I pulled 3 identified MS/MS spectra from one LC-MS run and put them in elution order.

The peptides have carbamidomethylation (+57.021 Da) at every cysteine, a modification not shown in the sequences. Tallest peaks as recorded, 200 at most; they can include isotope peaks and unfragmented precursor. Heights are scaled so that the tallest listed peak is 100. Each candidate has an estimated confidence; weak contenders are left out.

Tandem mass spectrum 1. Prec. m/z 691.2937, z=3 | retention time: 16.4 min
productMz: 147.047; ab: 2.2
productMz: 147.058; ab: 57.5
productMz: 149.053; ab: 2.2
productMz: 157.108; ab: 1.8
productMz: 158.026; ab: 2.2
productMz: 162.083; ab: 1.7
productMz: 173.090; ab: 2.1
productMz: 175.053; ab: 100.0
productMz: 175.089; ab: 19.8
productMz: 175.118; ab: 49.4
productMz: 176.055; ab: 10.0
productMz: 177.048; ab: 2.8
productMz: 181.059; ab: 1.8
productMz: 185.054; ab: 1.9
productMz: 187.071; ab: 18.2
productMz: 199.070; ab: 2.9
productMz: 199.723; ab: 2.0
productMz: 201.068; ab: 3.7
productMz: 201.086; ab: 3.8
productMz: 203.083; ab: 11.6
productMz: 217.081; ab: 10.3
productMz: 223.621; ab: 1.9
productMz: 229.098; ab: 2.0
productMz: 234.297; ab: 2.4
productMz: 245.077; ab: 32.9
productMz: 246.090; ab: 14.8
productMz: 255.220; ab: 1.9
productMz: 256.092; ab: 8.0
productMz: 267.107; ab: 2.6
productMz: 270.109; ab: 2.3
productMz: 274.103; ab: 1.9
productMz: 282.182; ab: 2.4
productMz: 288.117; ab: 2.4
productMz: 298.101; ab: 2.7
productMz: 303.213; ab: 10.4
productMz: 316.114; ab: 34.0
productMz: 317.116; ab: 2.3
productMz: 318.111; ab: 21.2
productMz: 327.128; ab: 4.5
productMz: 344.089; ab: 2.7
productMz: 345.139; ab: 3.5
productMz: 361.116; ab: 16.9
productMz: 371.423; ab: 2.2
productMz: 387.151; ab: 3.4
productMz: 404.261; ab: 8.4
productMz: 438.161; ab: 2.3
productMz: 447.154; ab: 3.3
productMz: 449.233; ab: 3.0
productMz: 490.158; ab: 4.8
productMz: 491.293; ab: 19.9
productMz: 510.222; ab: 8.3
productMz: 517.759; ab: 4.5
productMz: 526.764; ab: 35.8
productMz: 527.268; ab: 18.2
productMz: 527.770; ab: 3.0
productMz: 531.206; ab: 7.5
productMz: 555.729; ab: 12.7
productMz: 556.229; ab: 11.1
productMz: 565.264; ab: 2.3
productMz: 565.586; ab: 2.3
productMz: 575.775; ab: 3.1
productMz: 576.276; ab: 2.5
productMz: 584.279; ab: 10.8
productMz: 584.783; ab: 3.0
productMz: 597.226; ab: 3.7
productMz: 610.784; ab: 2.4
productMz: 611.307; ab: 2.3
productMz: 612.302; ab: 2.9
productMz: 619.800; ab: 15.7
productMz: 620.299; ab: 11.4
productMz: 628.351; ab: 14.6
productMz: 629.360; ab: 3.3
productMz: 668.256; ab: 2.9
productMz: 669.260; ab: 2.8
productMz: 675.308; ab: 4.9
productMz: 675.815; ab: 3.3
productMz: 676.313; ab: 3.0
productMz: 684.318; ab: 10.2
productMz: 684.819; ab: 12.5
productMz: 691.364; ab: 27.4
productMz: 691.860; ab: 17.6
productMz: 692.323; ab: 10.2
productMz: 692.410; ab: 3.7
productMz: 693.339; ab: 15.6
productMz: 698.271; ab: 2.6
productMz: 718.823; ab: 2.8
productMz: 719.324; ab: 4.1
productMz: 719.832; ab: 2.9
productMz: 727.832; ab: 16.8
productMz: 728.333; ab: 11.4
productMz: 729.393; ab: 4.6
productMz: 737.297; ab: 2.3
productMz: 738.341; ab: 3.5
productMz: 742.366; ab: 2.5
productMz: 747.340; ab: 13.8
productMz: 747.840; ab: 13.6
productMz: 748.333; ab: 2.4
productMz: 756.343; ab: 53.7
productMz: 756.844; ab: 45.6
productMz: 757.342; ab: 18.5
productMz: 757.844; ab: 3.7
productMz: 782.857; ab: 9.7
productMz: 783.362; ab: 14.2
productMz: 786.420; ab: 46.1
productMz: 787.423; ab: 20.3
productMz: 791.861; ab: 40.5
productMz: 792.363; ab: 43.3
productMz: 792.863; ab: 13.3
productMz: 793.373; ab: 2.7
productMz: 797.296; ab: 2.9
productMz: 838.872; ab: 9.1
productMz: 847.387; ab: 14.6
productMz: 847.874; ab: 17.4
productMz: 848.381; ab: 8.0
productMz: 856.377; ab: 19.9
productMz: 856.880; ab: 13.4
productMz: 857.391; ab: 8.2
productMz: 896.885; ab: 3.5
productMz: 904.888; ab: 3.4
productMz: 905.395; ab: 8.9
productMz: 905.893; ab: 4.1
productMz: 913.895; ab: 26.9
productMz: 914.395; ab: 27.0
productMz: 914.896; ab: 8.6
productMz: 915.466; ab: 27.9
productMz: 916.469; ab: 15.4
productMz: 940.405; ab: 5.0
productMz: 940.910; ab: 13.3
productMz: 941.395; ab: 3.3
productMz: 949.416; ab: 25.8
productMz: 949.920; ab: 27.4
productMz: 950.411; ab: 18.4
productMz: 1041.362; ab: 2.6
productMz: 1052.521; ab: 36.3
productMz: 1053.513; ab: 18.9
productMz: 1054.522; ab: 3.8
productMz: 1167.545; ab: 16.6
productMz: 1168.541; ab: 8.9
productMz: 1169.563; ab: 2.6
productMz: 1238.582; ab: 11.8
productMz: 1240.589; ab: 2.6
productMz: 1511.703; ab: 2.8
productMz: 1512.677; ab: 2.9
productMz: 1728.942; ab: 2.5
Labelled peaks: 175.118 = y1 | 303.213 = y2 | 404.261 = y3 | 491.293 = y4 | 628.351 = y5 | 729.393 = y6 | 786.420 = y7 | 915.466 = y8 | 1052.521 = y9 | 526.764 = y9++ | 1167.545 = y10 | 584.279 = y10++ | 1238.582 = y11 | 619.800 = y11++ | 684.318 = y12++ | 727.832 = y13++ | 756.343 = y14++ | 791.861 = y15++ | 856.377 = y16++ | 913.895 = y17++ | 949.416 = y18++ | 175.053 = b1 | 246.090 = b2 | 361.116 = b3 | 490.158 = b4 | 157.108 = y1-H2O | 449.233 = y8-H2O++ | 517.759 = y9-H2O++ | 610.784 = y11-H2O++ | 675.308 = y12-H2O++ | 718.823 = y13-H2O++ | 719.324 = y13-NH3++ | 747.340 = y14-H2O++ | 782.857 = y15-H2O++ | 847.874 = y16-NH3++ | 904.888 = y17-H2O++ | 940.405 = y18-H2O++ | 940.910 = y18-NH3++ | 147.058 = a1 | 173.090 = EA-CO internal | 187.071 = AD internal | 199.070 = SE-H2O internal | 201.086 = EA internal | 217.081 = SE internal | 245.077 = DE internal | 256.092 = GSE-H2O internal | 267.107 = HE internal | 270.109 = SEA-H2O internal | 274.103 = GSE internal | 288.117 = SEA internal | 298.101 = ADE-H2O internal | 316.114 = ADE internal | 345.139 = EAGS internal | 387.151 = ADEA internal | 176.055 = b1 isotope | 317.116 = ADE internal isotope | 527.268 = y9++ isotope | 527.770 = y9++ 2nd isotope | 584.783 = y10++ isotope | 620.299 = y11++ isotope | 629.360 = y5 isotope | 675.815 = y12-H2O++ isotope | 676.313 = y12-H2O++ 2nd isotope | 684.819 = y12++ isotope | 719.832 = y13-NH3++ isotope | 728.333 = y13++ isotope | 747.840 = y14-H2O++ isotope | 756.844 = y14++ isotope | 757.342 = y14++ 2nd isotope | 757.844 = y14++ 3rd isotope | 783.362 = y15-H2O++ isotope | 787.423 = y7 isotope | 792.363 = y15++ isotope | 792.863 = y15++ 2nd isotope | 848.381 = y16-NH3++ isotope | 856.880 = y16++ isotope | 914.395 = y17++ isotope | 914.896 = y17++ 2nd isotope | 916.469 = y8 isotope | 949.920 = y18++ isotope | 1168.541 = y10 isotope
Peptide: [Carbamyl]-MADEAGSEADHEGTHSTKR, secure, 99%
PTMs: carbamylation on the N-terminus | Molecular formula: C80H126N28O35S | Calculated monoisotopic mass: 2070.8661 Da

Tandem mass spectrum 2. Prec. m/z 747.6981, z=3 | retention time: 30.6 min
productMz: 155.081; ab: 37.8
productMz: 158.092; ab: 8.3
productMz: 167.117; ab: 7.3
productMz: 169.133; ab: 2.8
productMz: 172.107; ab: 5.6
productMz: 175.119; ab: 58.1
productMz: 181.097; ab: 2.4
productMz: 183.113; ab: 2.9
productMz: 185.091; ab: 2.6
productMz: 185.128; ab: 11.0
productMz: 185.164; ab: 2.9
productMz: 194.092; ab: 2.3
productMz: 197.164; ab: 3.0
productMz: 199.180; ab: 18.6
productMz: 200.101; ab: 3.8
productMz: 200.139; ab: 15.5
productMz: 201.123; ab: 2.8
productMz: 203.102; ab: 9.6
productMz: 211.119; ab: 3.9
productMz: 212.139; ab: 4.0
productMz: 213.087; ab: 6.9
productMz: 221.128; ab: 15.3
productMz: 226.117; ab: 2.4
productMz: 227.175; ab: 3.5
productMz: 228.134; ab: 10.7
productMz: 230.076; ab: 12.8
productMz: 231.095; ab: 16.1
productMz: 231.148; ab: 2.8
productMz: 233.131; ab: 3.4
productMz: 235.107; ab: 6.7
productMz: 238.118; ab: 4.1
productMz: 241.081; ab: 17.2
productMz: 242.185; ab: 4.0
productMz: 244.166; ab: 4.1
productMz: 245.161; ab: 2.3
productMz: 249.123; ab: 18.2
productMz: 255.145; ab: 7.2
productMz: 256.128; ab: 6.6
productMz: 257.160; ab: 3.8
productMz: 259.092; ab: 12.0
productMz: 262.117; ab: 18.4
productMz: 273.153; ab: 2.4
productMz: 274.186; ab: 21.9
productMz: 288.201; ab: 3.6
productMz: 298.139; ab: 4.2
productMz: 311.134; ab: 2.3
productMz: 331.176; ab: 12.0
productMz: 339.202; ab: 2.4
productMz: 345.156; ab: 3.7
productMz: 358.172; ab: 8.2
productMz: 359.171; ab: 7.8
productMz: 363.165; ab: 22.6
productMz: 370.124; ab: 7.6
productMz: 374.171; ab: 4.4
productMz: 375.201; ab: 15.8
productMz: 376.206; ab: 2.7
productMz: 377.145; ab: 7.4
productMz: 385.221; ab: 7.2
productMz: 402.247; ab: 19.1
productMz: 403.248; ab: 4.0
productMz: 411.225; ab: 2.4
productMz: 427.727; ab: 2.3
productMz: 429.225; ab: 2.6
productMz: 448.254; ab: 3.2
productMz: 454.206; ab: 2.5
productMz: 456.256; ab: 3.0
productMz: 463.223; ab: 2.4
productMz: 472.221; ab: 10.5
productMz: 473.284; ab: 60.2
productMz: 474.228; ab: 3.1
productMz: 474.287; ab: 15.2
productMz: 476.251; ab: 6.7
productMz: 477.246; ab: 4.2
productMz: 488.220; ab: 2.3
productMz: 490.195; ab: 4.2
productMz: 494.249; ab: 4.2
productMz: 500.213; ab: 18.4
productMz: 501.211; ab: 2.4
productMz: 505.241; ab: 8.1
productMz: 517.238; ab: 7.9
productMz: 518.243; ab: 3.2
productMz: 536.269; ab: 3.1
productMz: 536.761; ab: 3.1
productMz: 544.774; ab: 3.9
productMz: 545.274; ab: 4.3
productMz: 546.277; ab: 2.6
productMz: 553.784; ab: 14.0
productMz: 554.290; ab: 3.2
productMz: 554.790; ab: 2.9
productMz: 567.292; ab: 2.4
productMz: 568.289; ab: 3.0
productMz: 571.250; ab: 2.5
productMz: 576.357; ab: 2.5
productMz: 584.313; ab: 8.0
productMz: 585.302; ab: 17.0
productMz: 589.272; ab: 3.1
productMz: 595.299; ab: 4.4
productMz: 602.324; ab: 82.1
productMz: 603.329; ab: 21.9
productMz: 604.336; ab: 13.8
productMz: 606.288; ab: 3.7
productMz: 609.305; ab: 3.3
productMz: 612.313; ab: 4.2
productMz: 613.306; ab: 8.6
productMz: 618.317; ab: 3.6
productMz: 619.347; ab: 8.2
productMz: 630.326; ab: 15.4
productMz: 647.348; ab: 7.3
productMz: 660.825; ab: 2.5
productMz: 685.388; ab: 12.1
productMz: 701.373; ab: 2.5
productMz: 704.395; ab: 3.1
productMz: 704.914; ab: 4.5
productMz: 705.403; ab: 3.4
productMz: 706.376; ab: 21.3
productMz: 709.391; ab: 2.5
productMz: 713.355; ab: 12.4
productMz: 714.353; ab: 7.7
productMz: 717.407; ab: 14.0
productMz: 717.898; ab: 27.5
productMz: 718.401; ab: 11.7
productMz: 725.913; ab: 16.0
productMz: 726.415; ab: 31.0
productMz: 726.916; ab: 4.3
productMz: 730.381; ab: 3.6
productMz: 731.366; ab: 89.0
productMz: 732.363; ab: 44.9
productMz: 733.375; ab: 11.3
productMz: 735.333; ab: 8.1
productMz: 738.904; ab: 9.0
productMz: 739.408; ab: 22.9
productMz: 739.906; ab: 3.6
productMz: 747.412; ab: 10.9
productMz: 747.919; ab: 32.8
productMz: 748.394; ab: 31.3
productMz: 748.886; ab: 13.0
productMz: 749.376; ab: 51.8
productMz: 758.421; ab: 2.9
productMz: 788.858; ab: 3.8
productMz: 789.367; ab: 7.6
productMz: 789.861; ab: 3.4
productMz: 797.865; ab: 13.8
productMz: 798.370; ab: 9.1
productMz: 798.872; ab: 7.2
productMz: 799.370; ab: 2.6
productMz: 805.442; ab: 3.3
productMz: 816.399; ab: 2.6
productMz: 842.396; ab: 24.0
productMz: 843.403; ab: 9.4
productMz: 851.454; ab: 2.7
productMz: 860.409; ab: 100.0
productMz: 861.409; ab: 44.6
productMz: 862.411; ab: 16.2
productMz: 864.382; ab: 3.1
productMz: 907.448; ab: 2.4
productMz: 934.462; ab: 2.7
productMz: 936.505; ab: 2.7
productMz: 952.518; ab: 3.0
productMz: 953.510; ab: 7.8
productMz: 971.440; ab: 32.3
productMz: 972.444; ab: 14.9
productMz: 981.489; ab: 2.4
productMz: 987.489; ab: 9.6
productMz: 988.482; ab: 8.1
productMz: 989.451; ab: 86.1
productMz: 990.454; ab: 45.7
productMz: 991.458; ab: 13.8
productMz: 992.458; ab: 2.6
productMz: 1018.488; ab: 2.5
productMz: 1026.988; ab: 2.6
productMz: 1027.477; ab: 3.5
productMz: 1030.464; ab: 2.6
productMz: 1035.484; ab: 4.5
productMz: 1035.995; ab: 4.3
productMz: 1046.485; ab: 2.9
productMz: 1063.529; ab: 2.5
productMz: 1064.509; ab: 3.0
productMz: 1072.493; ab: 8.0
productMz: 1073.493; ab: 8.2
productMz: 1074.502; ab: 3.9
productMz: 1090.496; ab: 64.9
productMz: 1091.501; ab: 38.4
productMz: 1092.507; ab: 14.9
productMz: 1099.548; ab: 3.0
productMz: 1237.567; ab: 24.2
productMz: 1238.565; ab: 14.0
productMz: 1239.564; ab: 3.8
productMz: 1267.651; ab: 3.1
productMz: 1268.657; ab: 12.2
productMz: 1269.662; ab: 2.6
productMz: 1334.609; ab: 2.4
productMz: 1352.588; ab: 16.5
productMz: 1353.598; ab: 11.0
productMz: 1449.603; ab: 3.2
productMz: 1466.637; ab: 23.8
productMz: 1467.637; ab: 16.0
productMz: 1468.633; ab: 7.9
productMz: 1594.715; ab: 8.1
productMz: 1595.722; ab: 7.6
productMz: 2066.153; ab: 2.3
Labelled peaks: 175.119 = y1 | 274.186 = y2 | 402.247 = y3 | 473.284 = y4 | 602.324 = y5 | 731.366 = y6 | 860.409 = y7 | 989.451 = y8 | 1090.496 = y9 | 1237.567 = y10 | 1352.588 = y11 | 1466.637 = y12 | 1594.715 = y13 | 797.865 = y13++ | 1035.484 = y17++ | 172.107 = b1 | 273.153 = b2 | 647.348 = b5 | 158.092 = y1-NH3 | 257.160 = y2-NH3 | 385.221 = y3-NH3 | 456.256 = y4-NH3 | 584.313 = y5-H2O | 585.302 = y5-NH3 | 713.355 = y6-H2O | 842.396 = y7-H2O | 971.440 = y8-H2O | 1072.493 = y9-H2O | 1449.603 = y12-NH3 | 788.858 = y13-H2O++ | 255.145 = b2-H2O | 256.128 = b2-NH3 | 517.238 = b4-NH3 | 630.326 = b5-NH3 | 758.421 = b6-NH3 | 987.489 = b8-NH3 | 494.249 = b8-NH3++ | 567.292 = b9-H2O++ | 245.161 = a2 | 200.101 = AQ internal | 200.139 = NI-CO internal | 203.102 = TE-CO internal | 213.087 = TE-H2O internal | 221.128 = TF-CO internal | 228.134 = NI internal | 230.076 = ND internal | 231.095 = TE internal | 241.081 = EE-H2O internal | 242.185 = IK internal | 249.123 = TF internal | 259.092 = EE internal | 262.117 = FN internal | 345.156 = TFN-H2O internal | 358.172 = KND internal | 363.165 = TFN internal | 375.201 = FNI internal | 377.145 = NDF internal | 476.251 = TFNI internal | 505.241 = KNDF internal | 376.206 = FNI internal isotope | 403.248 = y3 isotope | 474.287 = y4 isotope | 518.243 = b4-NH3 isotope | 603.329 = y5 isotope | 604.336 = y5 2nd isotope | 714.353 = y6-H2O isotope | 732.363 = y6 isotope | 798.370 = y13++ isotope | 798.872 = y13++ 2nd isotope | 799.370 = y13++ 3rd isotope | 843.403 = y7-H2O isotope | 861.409 = y7 isotope | 862.411 = y7 2nd isotope | 972.444 = y8-H2O isotope | 990.454 = y8 isotope | 991.458 = y8 2nd isotope | 992.458 = y8 3rd isotope | 1035.995 = y17++ isotope | 1073.493 = y9-H2O isotope | 1074.502 = y9-H2O 2nd isotope | 1091.501 = y9 isotope | 1092.507 = y9 2nd isotope | 1238.565 = y10 isotope | 1239.564 = y10 2nd isotope | 1353.598 = y11 isotope | 1467.637 = y12 isotope | 1468.633 = y12 2nd isotope | 1595.722 = y13 isotope
Peptide: [Carbamyl]-KTFNIKNDFTEEEEAQVR, secure, 99%
PTMs: carbamylation on the N-terminus | Molecular formula: C96H149N27O35 | Calculated monoisotopic mass: 2240.0709 Da

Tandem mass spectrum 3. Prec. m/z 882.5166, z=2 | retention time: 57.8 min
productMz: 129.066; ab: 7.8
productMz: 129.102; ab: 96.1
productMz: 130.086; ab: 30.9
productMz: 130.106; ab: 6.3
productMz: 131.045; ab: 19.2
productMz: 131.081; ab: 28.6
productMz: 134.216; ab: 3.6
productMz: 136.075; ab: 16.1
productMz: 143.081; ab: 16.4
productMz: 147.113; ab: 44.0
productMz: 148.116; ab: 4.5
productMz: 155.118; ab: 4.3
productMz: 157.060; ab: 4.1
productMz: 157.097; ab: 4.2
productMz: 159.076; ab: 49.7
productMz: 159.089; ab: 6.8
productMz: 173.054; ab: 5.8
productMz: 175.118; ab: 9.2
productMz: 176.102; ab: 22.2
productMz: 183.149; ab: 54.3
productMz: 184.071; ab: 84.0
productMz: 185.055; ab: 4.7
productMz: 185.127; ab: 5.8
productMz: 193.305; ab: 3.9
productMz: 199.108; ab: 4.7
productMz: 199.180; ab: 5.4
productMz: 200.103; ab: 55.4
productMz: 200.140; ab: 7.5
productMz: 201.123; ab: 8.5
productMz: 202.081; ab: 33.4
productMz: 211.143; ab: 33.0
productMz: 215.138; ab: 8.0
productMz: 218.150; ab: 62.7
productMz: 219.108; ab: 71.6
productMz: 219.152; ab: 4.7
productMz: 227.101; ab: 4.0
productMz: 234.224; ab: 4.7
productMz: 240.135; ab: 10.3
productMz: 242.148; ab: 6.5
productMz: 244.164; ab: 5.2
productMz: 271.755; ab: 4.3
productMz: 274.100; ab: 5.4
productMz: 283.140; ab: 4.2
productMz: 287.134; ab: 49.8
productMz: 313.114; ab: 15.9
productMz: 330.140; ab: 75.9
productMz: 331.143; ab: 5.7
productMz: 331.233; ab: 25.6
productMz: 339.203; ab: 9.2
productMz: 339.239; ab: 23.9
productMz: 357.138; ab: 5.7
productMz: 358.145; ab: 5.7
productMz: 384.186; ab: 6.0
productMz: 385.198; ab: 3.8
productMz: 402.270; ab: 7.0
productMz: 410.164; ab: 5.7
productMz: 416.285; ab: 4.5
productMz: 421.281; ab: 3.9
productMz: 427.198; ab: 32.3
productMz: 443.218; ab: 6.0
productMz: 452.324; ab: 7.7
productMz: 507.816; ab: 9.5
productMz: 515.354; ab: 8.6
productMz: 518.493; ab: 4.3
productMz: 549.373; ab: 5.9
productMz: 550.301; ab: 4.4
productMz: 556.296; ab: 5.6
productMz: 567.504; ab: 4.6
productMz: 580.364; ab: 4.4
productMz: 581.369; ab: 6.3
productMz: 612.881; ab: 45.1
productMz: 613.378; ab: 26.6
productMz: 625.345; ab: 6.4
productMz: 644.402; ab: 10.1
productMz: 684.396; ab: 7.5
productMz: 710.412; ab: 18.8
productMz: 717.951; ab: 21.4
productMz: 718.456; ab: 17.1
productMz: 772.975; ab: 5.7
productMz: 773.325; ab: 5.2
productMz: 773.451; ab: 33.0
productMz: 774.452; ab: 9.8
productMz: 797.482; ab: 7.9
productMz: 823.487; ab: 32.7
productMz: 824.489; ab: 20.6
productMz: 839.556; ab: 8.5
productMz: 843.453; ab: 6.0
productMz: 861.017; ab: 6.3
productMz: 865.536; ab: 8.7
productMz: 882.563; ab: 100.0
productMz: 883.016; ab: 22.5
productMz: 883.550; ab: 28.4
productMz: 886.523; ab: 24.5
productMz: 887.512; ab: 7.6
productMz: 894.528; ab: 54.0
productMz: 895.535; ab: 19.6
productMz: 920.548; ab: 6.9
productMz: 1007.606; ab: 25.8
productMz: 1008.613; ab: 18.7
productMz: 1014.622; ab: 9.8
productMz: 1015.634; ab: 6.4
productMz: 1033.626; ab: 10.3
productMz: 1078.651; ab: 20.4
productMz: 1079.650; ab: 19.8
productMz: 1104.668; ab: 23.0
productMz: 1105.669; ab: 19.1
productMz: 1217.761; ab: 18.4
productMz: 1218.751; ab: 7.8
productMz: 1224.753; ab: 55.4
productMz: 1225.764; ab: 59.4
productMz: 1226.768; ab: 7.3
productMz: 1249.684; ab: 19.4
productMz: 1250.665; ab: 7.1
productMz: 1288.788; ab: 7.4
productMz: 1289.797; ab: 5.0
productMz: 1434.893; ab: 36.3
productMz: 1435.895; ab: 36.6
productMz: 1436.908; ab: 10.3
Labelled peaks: 147.113 = y1 | 218.150 = y2 | 331.233 = y3 | 402.270 = y4 | 515.354 = y5 | 644.402 = y6 | 773.451 = y7 | 886.523 = y8 | 1014.622 = y9 | 507.816 = y9++ | 1224.753 = y11 | 612.881 = y11++ | 1434.893 = y13 | 717.951 = y13++ | 131.045 = b1 | 202.081 = b2 | 330.140 = b3 | 427.198 = b4 | 1249.684 = b11 | 625.345 = b11++ | 129.102 = y1-H2O | 130.086 = y1-NH3 | 200.140 = y2-H2O | 201.123 = y2-NH3 | 772.975 = y14-H2O++ | 184.071 = b2-H2O | 313.114 = b3-NH3 | 410.164 = b4-NH3 | 339.203 = QPL internal | 339.239 = PLK internal | 421.281 = PLPL internal | 452.324 = LPLK internal | 549.373 = PLPLK internal | 581.369 = PLKIE internal | 710.412 = PLKIEE internal | 130.106 = y1-H2O isotope | 148.116 = y1 isotope | 219.152 = y2 isotope | 331.143 = b3 isotope | 613.378 = y11++ isotope | 718.456 = y13++ isotope | 774.452 = y7 isotope | 1015.634 = y9 isotope | 1225.764 = y11 isotope | 1226.768 = y11 2nd isotope | 1435.895 = y13 isotope | 1436.908 = y13 2nd isotope
Peptide: [Carbamyl]-SAQPLPLKIEELALAK, secure, 99%
PTMs: carbamylation on the N-terminus | Molecular formula: C80H138N20O24 | Calculated monoisotopic mass: 1763.0193 Da

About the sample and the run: The sample material stems from Homo sapiens. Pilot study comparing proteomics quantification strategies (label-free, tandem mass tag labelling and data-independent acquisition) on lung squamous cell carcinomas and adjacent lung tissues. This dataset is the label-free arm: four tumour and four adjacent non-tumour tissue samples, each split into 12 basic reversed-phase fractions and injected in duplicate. The sample: material: lung tissue; clinical group: lung squamous cell carcinoma tumor; method: label-free LC-MS/MS, Q Exactive, basic reversed-phase fractionation; fraction: bRPLC fraction 06. The digest was prepared with trypsin. Fragmented by HCD.